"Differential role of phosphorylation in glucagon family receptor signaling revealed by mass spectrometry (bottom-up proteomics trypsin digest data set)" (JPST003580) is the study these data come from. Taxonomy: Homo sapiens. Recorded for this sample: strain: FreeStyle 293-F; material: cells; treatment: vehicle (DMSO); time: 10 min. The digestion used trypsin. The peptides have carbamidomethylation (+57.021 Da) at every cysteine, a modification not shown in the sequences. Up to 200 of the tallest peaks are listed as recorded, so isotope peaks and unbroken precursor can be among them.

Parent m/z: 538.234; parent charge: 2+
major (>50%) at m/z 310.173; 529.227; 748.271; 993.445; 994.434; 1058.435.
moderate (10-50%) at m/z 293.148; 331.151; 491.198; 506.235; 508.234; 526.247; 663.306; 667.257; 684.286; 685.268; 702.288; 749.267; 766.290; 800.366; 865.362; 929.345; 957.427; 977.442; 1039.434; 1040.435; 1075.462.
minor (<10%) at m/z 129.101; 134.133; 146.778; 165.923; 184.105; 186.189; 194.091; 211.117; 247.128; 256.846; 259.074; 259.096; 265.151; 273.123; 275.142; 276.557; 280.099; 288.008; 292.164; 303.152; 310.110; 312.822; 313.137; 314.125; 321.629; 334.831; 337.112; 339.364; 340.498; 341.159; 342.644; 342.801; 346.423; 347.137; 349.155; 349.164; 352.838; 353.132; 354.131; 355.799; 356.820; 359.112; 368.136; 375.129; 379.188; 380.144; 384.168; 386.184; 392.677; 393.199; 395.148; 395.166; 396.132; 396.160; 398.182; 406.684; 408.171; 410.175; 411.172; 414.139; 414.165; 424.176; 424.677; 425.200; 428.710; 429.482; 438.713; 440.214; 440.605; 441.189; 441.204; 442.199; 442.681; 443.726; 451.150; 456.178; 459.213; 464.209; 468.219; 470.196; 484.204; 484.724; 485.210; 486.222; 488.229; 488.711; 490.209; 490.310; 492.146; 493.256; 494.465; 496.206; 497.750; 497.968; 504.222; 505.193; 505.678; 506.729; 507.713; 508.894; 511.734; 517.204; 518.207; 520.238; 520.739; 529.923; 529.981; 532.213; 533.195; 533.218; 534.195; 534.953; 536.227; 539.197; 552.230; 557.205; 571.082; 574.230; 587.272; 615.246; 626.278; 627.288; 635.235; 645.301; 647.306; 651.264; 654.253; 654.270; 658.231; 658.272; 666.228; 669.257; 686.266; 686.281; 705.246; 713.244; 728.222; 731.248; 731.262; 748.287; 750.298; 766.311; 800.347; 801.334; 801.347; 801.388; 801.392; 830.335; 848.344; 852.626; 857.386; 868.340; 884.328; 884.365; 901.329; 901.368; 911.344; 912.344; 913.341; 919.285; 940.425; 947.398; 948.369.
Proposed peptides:
  QM[Oxidation]HHTDYK, probability 0.99
Modified residues: oxidation on M2; Molecular formula: C45H66N14O15S; Theoretical neutral mass: 1074.4553 Da; Bond coverage: 7 of 7; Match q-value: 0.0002; From protein: Glucagon receptor (GCGR, P47871); Protein positions: 337-344; Taxon: Homo sapiens
Labelled peaks:
y2	310.17
parent-H2O^2	529.23
parent	1075.46
y5	663.31
y4	526.25
b6	766.29
y6	800.37
internal HHTD	491.20
parent-CH4SO^2	506.24
b7	929.35
b6-CH4SO	702.29
y2-NH3	293.15
y4-H2O	508.23
y7	947.40
y3	425.20
y5-H2O	645.30
b3-NH3	396.13
b2-NH3	259.07
internal HTDY	517.20
y2-H2O	292.16
b7-H2O isotope	912.34
b5	651.26
b7-H2O 2nd isotope	913.34
b7-H2O	911.34
b4-CH4SO	486.22
internal HTDY isotope	518.21
internal TDY	380.14
y3-NH3	408.17
b4-NH3	533.20
b3-H2O	395.15
b7-H2O^2	456.18
y1-H2O	129.10